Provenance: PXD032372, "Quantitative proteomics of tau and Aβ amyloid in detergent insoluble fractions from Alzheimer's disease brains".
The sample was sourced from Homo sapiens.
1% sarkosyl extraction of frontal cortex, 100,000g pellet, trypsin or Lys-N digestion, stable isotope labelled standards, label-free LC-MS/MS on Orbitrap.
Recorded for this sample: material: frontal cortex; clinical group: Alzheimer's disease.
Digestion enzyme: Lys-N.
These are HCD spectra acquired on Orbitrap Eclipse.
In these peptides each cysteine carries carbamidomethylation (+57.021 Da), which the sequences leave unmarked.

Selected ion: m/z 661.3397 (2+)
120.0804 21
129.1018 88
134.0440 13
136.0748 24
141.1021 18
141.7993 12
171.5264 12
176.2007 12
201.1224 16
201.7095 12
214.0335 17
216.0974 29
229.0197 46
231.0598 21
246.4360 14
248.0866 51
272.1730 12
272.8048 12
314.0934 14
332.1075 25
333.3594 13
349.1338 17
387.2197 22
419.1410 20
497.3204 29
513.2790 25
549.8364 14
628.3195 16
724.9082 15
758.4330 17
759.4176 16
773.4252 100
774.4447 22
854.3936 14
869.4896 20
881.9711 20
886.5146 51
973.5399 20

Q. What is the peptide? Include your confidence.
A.
* KNAAQFLLSTND | very high, 99%

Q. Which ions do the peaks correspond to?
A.
* 120.08 = F immonium
* 134.04 = y1
* 201.12 = internal LS
* 216.10 = internal TN
* 231.06 = y2-NH3
* 248.09 = y2
* 332.11 = y3-NH3
* 349.13 = y3
* 387.22 = b7²⁺
* 419.14 = y4-NH3
* 513.28 = b5
* 773.43 = b7
* 869.49 = b8-NH3
* 886.51 = b8
* 973.54 = b9

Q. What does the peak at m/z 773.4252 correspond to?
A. m/z 773.4252 is b7: the first 7 residues (KNAAQFL), charge 1+.

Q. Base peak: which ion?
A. Peak m/z 773.4252 -> b7: the first 7 residues (KNAAQFL), charge 1+.

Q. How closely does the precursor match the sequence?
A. The calculated m/z equals 661.3410; accordingly, the error equals -1.9 ppm.

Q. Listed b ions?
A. b5, b7, b8 and b9.